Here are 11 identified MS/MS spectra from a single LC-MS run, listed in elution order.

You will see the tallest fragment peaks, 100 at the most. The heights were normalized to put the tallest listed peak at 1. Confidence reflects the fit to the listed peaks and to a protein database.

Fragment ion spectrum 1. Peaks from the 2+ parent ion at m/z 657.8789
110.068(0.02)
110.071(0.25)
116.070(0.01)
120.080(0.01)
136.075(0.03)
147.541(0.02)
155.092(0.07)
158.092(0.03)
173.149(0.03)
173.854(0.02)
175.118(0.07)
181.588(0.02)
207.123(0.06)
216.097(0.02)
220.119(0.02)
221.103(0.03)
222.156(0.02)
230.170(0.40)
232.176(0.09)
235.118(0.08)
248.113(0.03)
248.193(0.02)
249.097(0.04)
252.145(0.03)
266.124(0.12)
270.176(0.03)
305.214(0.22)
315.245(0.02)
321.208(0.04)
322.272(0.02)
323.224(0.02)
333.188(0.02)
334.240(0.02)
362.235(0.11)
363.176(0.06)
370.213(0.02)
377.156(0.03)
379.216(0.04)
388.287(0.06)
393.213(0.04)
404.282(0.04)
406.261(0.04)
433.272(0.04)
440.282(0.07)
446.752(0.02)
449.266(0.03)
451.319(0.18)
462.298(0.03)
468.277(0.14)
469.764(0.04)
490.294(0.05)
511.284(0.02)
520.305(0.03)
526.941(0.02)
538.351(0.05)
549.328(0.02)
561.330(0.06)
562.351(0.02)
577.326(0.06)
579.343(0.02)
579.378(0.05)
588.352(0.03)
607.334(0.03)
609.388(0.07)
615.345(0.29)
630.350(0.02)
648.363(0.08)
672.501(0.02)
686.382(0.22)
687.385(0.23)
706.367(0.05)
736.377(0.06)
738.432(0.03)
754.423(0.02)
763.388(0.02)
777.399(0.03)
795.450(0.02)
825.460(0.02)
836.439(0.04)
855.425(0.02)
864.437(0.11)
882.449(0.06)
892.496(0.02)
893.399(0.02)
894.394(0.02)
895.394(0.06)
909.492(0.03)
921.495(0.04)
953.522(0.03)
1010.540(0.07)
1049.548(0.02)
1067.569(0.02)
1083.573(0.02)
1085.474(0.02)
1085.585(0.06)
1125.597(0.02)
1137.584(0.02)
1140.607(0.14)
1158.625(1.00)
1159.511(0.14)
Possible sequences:
#1 [TMTpro]-GQASESK[TMTpro], probability 90%
Modified residues: a TMTpro tag on the N-terminus and a TMTpro tag on K7
Order not fixed by the main ion series: none
Labelled peaks:
ion	m/z
cleaved tag	305.214
a1	334.240
b1	362.235
y1	451.319
a2	462.298
b2	490.294
y2	538.351
b3	561.330
b4-H2O	630.350
b4	648.363
y4	754.423
b5	777.399
y5	825.460
a6	836.439
b6	864.437
y6	953.522
Probably mixed in: [TMTpro]-GSQEGTK[TMTpro]/2 at m/z 657.88, with b2 449.266, b3 577.326, y3 609.388, b4 706.367, y4 738.432, b5 763.388

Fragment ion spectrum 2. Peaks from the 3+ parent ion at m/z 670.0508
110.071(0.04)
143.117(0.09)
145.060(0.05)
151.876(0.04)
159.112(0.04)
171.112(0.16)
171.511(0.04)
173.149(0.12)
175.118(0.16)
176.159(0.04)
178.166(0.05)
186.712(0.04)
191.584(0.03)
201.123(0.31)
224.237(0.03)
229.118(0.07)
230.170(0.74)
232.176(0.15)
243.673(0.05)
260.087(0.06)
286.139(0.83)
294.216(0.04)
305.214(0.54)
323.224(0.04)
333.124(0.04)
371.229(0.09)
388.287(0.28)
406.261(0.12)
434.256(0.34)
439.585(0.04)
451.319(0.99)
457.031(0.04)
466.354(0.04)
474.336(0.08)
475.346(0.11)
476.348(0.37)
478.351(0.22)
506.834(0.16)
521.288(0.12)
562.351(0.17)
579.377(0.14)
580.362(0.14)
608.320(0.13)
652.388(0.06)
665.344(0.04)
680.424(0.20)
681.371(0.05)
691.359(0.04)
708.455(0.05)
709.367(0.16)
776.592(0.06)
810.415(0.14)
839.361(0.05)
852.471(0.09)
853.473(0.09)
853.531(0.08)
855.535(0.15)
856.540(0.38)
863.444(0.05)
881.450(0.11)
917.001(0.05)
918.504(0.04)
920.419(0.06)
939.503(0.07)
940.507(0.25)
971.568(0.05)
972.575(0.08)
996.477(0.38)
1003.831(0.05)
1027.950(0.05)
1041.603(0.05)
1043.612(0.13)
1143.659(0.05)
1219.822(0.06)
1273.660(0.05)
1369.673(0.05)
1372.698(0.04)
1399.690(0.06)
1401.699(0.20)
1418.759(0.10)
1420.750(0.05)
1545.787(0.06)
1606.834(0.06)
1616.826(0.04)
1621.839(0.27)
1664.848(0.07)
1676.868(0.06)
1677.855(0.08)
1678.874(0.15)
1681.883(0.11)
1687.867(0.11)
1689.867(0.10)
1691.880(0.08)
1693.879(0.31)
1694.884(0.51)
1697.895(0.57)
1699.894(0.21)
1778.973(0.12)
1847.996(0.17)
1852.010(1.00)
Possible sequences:
#1 [TMTpro]-ESSTTADK[TMTpro]EK[TMTpro], probability 99%
Modified residues: a TMTpro tag on the N-terminus, a TMTpro tag on K8 and a TMTpro tag on K10
Order not fixed by the main ion series: none
Labelled peaks:
ion	m/z
cleaved tag	305.214
a1	406.261
b1	434.256
y1	451.319
y3^2	506.834
b2	521.288
y2-H2O	562.351
y2	580.362
b3	608.320
a4	681.371
b4-H2O	691.359
b4	709.367
b5	810.415
b6-H2O	863.444
b6	881.450
b7	996.477

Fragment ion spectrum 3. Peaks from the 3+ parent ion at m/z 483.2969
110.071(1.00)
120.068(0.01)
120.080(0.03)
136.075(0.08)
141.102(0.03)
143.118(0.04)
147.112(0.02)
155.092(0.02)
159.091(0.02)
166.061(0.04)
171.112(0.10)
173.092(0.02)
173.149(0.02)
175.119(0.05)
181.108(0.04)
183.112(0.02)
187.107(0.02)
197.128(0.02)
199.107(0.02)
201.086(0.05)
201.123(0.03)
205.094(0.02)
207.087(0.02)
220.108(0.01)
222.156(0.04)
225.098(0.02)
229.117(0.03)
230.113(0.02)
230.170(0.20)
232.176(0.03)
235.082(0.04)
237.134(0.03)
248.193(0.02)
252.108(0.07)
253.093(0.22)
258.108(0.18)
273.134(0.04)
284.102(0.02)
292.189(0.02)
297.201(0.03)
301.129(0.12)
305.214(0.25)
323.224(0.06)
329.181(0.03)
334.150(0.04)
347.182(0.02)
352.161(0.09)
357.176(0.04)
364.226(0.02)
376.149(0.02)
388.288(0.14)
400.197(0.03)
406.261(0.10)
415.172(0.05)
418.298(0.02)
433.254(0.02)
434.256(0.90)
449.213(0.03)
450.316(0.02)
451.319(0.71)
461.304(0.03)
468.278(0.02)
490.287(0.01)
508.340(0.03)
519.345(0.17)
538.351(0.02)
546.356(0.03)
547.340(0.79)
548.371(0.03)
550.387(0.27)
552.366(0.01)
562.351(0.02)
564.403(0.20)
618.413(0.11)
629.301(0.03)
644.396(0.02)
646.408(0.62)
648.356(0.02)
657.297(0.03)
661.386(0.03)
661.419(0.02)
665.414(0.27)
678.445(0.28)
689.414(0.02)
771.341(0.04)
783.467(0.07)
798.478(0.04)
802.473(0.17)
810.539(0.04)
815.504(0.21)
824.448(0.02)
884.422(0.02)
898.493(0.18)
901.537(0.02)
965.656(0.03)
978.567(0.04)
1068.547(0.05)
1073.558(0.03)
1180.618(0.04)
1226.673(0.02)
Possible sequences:
#1 [TMTpro]-EIVHDVK[TMTpro], probability 99%
Modified residues: a TMTpro tag on the N-terminus and a TMTpro tag on K7
Order not fixed by the main ion series: none
Labelled peaks:
ion	m/z
Imm-H	110.071
int. HD-CO	225.098
int. VH	237.134
int. HD	253.093
cleaved tag	305.214
int. VHD	352.161
a1	406.261
b1	434.256
y1	451.319
a2	519.345
b2	547.340
y2	550.387
a3	618.413
b3	646.408
y3	665.414
b4	783.467
y4	802.473
b5	898.493
y5	901.537

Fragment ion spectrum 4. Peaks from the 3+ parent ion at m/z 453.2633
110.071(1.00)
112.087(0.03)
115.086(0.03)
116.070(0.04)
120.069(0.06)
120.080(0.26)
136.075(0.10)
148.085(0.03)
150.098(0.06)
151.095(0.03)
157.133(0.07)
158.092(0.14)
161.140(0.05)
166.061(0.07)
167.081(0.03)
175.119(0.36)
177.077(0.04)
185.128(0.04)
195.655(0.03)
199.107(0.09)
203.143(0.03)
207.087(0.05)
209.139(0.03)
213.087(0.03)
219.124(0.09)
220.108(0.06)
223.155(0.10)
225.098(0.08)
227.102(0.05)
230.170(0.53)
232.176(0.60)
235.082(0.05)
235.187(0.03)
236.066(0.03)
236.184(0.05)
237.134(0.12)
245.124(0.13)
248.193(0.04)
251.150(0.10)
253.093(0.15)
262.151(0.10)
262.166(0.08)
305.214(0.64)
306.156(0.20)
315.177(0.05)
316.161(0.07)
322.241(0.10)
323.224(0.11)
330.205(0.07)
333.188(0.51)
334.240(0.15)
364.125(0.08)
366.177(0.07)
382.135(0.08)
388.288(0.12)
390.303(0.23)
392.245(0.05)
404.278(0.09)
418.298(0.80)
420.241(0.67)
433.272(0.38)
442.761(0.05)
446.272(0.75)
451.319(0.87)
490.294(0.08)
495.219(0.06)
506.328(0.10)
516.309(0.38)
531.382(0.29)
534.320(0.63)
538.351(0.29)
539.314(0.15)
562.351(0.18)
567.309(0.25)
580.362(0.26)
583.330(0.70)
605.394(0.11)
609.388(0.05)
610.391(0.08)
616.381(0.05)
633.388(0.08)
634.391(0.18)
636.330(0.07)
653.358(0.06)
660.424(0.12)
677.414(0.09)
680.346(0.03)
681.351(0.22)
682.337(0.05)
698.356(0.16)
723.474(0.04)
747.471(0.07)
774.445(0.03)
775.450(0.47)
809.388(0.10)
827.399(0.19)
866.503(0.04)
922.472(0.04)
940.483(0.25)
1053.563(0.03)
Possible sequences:
#1 [TMTpro]-IIEDHLASR, probability 99%
Modified residues: a TMTpro tag on the N-terminus
Order not fixed by the main ion series: none
Labelled peaks:
ion	m/z
Imm-H	110.071
Imm-R-NH3	112.087
y1-NH3	158.092
y1	175.119
y2-NH3	245.124
y2	262.151
cleaved tag	305.214
y3-H2O	315.177
y3-NH3	316.161
y3	333.188
int. EDH-H2O	364.125
int. DHL	366.177
int. EDH	382.135
a1	390.303
b1	418.298
y4	446.272
int. IEDH	495.219
b2	531.382
y5	583.330
b3	660.424
y6-H2O	680.346
y6	698.356
b4	775.450
y7-H2O	809.388
y7	827.399
y8-H2O	922.472
y8	940.483

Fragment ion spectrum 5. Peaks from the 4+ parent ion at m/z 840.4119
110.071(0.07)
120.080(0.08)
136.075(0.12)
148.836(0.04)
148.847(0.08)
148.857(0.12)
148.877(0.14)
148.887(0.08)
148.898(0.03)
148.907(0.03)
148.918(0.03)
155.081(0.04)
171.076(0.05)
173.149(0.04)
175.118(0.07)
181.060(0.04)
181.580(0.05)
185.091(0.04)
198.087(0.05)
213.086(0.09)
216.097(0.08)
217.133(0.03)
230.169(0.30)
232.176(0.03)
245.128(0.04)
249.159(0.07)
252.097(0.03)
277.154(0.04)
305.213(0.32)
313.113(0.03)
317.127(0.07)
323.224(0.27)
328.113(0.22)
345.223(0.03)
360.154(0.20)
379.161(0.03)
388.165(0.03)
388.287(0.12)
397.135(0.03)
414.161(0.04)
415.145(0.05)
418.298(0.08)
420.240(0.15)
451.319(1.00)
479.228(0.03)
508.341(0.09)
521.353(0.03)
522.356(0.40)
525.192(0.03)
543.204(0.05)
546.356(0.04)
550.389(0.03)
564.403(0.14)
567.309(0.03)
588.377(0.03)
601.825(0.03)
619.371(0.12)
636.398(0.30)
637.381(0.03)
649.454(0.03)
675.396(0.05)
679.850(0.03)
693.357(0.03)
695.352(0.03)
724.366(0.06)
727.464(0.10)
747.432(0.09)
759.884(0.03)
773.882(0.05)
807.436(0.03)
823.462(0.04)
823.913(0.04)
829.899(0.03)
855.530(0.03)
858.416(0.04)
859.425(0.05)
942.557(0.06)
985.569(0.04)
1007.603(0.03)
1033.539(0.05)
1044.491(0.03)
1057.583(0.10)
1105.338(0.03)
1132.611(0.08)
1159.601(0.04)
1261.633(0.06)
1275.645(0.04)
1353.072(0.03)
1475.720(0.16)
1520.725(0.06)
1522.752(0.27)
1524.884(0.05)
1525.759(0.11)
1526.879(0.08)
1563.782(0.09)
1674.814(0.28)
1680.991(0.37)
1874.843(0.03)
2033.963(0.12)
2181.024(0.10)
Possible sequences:
#1 [TMTpro]-MGQAGSTISNSHAQPFDFPDDSQNAK[TMTpro], probability 90%
Modified residues: a TMTpro tag on the N-terminus and a TMTpro tag on K26
Order not fixed by the main ion series: M1-H12, P15-D17, P19-Q23
Labelled peaks:
ion	m/z
Imm-H	110.071
Imm-F	120.080
int. AGS-H2O	198.087
int. AGS	216.097
cleaved tag	305.213
int. PDD	328.113
int. PFD	360.154
int. PDDS	415.145
y1	451.319
y2	522.356
int. PDDSQ	543.204
y3-NH3	619.371
y3	636.398
y4-NH3	747.432
b13^2	773.882
b12	1475.720
b14	1674.814
b17	2033.963
b18	2181.024

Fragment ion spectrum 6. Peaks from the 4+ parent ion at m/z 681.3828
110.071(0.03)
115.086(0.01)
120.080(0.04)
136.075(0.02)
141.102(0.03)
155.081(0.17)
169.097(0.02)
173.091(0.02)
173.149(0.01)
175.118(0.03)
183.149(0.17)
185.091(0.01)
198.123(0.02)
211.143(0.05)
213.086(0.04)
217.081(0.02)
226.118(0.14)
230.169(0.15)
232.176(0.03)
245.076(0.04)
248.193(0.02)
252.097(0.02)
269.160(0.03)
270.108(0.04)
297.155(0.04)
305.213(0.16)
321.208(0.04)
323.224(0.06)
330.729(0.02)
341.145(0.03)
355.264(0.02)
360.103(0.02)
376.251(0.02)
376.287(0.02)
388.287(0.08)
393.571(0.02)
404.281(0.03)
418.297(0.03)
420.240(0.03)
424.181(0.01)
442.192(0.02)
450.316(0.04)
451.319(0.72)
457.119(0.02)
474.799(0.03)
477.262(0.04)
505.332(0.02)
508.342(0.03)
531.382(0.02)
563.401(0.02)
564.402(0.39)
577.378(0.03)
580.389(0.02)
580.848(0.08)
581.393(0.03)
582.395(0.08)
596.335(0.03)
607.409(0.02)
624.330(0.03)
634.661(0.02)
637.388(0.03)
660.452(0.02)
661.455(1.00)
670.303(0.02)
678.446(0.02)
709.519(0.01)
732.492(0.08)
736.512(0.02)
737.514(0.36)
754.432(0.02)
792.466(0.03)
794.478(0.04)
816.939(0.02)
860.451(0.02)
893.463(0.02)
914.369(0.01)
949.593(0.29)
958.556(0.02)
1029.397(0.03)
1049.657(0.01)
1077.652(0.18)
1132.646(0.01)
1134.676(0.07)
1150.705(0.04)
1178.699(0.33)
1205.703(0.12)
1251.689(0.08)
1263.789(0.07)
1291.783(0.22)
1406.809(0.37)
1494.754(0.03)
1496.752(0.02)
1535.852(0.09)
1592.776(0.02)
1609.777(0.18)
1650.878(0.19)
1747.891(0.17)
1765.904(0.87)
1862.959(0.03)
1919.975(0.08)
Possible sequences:
#1 [TMTpro]-K[TMTpro]PDQTLDEDDPGAAPLK[TMTpro], probability 99%
Modified residues: a TMTpro tag on the N-terminus, a TMTpro tag on K1 and a TMTpro tag on K17
Order not fixed by the main ion series: P2-D3
Labelled peaks:
ion	m/z
int. AP-CO	141.102
int. PG	155.081
int. AP	169.097
int. PL-CO	183.149
int. PD-CO	185.091
int. PL	211.143
int. PD	213.086
int. DE-CO	217.081
int. PGA	226.118
int. DE	245.076
int. DPG	270.108
int. PGAA	297.155
cleaved tag	305.213
int. PDQ	341.145
int. DED	360.103
int. PDQT	442.192
y1	451.319
y2	564.402
b5-H2O^2	580.848
b6-H2O^2	637.388
y3	661.455
int. PDQTLD	670.303
a1	709.519
y4	732.492
b1	737.514
b9-H2O^2	816.939
b3	949.593
a4	1049.657
b4	1077.652
a5	1150.705
b5	1178.699
a6	1263.789
b6	1291.783
b7	1406.809
b8	1535.852
b9	1650.878
b10-H2O	1747.891
b10	1765.904
b11	1862.959
b12	1919.975

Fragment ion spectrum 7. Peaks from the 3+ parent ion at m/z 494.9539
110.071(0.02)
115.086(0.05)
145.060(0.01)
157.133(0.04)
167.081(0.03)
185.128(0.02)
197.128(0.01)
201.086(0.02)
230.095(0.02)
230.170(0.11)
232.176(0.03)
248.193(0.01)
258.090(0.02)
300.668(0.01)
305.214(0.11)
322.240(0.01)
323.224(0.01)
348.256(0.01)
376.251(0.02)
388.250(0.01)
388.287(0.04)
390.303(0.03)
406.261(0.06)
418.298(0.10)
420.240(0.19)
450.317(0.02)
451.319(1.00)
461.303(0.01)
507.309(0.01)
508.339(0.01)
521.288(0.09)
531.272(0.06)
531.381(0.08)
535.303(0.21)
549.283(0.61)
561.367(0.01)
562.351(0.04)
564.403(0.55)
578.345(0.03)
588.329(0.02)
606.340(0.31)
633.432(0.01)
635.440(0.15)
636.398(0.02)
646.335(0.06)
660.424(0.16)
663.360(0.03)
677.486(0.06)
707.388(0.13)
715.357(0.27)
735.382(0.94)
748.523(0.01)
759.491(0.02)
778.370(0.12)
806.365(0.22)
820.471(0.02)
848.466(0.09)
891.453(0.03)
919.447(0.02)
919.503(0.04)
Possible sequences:
#1 [TMTpro]-DEPC[Carbamidomethyl]LLK[TMTpro], probability 99%
Modified residues: a TMTpro tag on the N-terminus, carbamidomethylation on C4 and a TMTpro tag on K7
Order not fixed by the main ion series: none
Labelled peaks:
ion	m/z
int. PC[Carbamidomethyl]-CO	230.095
int. PC[Carbamidomethyl]	258.090
cleaved tag	305.214
b1	420.240
y1	451.319
a2	521.288
b2-H2O	531.272
b2	549.283
y2	564.403
b3	646.335
y3	677.486
a4	778.370
b4	806.365
a5	891.453
b5	919.447

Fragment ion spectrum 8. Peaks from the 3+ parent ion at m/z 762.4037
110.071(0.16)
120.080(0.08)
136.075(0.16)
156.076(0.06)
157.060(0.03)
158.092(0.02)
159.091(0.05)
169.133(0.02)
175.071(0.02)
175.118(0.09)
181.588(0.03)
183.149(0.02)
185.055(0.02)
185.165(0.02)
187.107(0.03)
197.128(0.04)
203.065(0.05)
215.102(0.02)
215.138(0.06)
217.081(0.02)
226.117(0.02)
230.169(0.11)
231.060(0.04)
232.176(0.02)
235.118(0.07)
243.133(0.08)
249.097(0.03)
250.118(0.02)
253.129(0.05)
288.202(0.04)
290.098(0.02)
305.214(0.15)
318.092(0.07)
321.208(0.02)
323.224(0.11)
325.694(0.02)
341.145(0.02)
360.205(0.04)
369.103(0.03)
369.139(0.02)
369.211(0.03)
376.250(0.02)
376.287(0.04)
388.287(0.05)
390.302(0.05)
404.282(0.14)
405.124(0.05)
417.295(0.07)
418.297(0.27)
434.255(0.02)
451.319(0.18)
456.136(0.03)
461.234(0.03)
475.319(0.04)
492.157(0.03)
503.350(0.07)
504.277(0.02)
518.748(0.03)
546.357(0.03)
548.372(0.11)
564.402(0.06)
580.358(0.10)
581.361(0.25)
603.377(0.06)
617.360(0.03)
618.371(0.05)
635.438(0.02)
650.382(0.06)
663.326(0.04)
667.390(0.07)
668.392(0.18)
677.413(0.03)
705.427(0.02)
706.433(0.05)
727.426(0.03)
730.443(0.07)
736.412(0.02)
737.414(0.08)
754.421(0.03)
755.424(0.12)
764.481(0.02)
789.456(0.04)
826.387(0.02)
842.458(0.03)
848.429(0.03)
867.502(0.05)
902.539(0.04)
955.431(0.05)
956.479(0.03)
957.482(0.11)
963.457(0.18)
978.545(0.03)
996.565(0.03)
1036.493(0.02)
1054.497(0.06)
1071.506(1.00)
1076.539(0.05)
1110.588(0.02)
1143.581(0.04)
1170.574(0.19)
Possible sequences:
#1 [TMTpro]-VVDDDDLVDQHLISELR, probability 99%
Modified residues: a TMTpro tag on the N-terminus
Order not fixed by the main ion series: D9-Q10, S14-E15
Labelled peaks:
ion	m/z
Imm-H	110.071
y1-NH3	158.092
y1	175.118
y2	288.202
cleaved tag	305.214
a1	376.287
b1	404.282
y7^2	434.255
b2	503.350
y4	504.277
y5	617.360
b3	618.371
y6	730.443
b5	848.429
y7	867.502
b6	963.457
b7	1076.539
y9	1110.588

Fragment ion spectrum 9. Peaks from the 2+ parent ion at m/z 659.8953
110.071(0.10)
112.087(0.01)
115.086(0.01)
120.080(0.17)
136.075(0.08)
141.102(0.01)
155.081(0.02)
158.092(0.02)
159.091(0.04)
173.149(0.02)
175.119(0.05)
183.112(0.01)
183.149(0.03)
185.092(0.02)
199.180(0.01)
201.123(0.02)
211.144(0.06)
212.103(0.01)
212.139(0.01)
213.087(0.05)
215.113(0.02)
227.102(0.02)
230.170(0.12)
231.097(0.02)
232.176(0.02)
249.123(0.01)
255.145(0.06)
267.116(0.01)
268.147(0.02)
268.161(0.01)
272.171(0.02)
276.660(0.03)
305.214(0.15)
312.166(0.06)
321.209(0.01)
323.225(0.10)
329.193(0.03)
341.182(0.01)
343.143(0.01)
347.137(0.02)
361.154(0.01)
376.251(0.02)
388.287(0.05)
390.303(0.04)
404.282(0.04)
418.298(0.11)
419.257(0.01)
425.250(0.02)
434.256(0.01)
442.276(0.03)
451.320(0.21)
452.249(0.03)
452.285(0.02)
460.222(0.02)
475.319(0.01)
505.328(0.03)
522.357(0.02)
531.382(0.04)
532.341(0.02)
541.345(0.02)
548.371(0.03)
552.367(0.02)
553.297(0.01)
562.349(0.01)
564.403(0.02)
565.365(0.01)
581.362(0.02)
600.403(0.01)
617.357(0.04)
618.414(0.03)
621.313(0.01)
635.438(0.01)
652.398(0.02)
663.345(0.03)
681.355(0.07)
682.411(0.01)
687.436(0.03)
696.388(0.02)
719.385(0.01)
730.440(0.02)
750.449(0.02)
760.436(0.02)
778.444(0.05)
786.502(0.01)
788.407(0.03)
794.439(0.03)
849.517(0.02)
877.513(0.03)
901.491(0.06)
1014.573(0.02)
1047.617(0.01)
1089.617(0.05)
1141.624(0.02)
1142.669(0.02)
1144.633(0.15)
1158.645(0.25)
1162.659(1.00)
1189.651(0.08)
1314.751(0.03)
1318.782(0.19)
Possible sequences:
#1 [TMTpro]-LLSC[Carbamidomethyl]VLGPR, probability 99%
Modified residues: a TMTpro tag on the N-terminus and carbamidomethylation on C4
Order not fixed by the main ion series: none
Labelled peaks:
ion	m/z
Imm-R-NH3	112.087
y1-NH3	158.092
y1	175.119
y2-NH3	255.145
y2	272.171
cleaved tag	305.214
y3-NH3	312.166
y3	329.193
a1	390.303
b1	418.298
y4-NH3	425.250
y4	442.276
b2	531.382
y5	541.345
b3-H2O	600.403
b3	618.414
a4	750.449
b4-H2O	760.436
b4	778.444
y7	788.407
a5	849.517
b5	877.513
y8	901.491
b7	1047.617
precursor	1318.782

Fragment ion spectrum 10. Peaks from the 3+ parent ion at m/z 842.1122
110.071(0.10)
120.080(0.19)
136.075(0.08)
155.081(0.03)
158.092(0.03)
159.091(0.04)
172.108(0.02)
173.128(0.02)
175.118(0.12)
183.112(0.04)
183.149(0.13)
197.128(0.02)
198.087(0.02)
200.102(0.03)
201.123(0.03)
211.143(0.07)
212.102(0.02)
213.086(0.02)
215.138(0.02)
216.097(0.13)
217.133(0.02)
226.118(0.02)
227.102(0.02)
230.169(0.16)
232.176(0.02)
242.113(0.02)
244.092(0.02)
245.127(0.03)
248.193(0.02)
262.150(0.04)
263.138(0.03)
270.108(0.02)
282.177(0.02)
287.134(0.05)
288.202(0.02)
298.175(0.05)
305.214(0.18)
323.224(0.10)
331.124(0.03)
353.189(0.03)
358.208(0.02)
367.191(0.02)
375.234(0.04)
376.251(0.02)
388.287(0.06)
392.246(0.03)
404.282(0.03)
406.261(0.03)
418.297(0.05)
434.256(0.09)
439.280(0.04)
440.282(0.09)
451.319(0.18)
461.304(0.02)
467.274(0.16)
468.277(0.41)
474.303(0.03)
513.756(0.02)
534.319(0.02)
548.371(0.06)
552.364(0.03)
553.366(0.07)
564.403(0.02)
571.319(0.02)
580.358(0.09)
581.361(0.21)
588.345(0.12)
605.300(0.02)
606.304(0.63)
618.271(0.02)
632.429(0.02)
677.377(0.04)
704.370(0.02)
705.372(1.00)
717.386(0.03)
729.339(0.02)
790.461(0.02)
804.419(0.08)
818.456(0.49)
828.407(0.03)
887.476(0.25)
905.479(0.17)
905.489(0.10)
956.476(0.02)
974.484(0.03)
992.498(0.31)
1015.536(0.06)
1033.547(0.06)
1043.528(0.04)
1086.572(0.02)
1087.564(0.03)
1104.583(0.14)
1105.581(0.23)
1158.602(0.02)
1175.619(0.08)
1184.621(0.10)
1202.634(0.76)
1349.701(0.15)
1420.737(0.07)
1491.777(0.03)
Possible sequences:
#1 [TMTpro]-EGDVLSQAAFPLSTSENVLSR, probability 99%
Modified residues: a TMTpro tag on the N-terminus
Order not fixed by the main ion series: G2-D3, S13-T14
Labelled peaks:
ion	m/z
Imm-F	120.080
y1-NH3	158.092
int. QA-CO	172.108
int. LS-CO	173.128
y1	175.118
int. LS-H2O	183.112
int. PL-CO	183.149
int. SQ-H2O	198.087
int. QA	200.102
int. LS	201.123
int. PL	211.143
int. SQ	216.097
int. EN	244.092
y2-NH3	245.127
y2	262.150
int. SQA	287.134
int. PLS	298.175
cleaved tag	305.214
int. SEN	331.124
y3-NH3	358.208
y3	375.234
a1	406.261
b1	434.256
y4	474.303
y5-NH3	571.319
y5	588.345
b3	606.304
a4	677.377
b4	705.372
y6	717.386
a5	790.461
y7	804.419
b5	818.456
b6-H2O	887.476
b6	905.489
y9-H2O	974.484
y9	992.498
b7-H2O	1015.536
b7	1033.547
b8-H2O	1086.572
b8-NH3	1087.564
b8	1104.583
y10	1105.581
b9-NH3	1158.602
b9	1175.619
y11-H2O	1184.621
y11	1202.634
y12	1349.701
y13	1420.737
y14	1491.777

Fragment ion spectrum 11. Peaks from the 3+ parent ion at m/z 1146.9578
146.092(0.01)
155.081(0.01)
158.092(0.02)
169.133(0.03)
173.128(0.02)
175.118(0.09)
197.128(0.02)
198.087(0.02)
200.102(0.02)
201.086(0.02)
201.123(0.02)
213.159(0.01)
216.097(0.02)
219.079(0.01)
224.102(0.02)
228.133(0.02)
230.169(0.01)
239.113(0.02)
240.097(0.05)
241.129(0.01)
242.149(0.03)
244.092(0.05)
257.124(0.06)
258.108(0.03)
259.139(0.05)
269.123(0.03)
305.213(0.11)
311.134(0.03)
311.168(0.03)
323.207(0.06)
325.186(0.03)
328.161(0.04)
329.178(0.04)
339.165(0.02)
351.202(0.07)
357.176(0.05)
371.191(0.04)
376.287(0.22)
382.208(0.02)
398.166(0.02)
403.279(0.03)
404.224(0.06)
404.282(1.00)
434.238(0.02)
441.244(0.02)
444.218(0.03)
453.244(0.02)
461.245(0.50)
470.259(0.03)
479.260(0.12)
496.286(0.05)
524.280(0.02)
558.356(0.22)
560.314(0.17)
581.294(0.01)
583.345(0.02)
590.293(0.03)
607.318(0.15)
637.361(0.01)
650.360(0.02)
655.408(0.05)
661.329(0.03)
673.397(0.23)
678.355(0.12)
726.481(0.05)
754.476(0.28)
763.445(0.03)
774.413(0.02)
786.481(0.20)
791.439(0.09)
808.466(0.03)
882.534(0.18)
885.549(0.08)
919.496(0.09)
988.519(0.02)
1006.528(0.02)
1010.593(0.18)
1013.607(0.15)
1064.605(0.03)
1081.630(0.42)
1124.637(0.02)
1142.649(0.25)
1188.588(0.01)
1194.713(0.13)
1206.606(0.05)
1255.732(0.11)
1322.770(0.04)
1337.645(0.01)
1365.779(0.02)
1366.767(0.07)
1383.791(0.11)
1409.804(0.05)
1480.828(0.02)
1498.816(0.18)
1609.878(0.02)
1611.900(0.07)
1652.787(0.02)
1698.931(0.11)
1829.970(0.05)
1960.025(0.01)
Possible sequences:
#1 [TMTpro]-VPGPVQQALQSAEMSLDQIEQVILVGGATR, probability 99%
Modified residues: a TMTpro tag on the N-terminus
Order not fixed by the main ion series: P2-G3, G27-T29
Labelled peaks:
ion	m/z
int. PG	155.081
y1-NH3	158.092
int. PV-CO	169.133
int. SL-CO	173.128
y1	175.118
int. PV	197.128
int. QS-H2O	198.087
int. QA	200.102
int. AE	201.086
int. SL	201.123
int. VI	213.159
int. QS	216.097
int. MS	219.079
int. VQ	228.133
int. EQ-H2O	240.097
int. LQ	242.149
int. DQ	244.092
int. QQ	257.124
int. EQ	258.108
y2-NH3	259.139
cleaved tag	305.213
int. PVQ	325.186
int. QQA	328.161
int. PGPV	351.202
int. LDQ	357.176
int. QIE	371.191
a1	376.287
int. GPVQ	382.208
y4	404.224
b1	404.282
int. QQAL	441.244
y5-NH3	444.218
int. PVQQ	453.244
y5	461.245
int. LDQI	470.259
int. PGPVQ	479.260
int. PVQQA	524.280
b3	558.356
y6	560.314
int. PGPVQQ	607.318
int. PVQQAL	637.361
b4	655.408
y7	673.397
a5	726.481
b5	754.476
y8	786.481
b6	882.534
y9	885.549
y19-H2O^2	1006.528
b7	1010.593
y10	1013.607
b8-NH3	1064.605
b8	1081.630
y11-H2O	1124.637
y11	1142.649
b9	1194.713
y12	1255.732
b10	1322.770
y13-H2O	1365.779
y13-NH3	1366.767
y13	1383.791
b11	1409.804
b12	1480.828
y14	1498.816
b13	1609.878
y15	1611.900
y16	1698.931
y17	1829.970

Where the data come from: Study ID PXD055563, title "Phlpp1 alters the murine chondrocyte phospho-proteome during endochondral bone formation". The sample was prepared from Mus musculus. The digest was prepared with trypsin. The instrument was Orbitrap Fusion Lumos.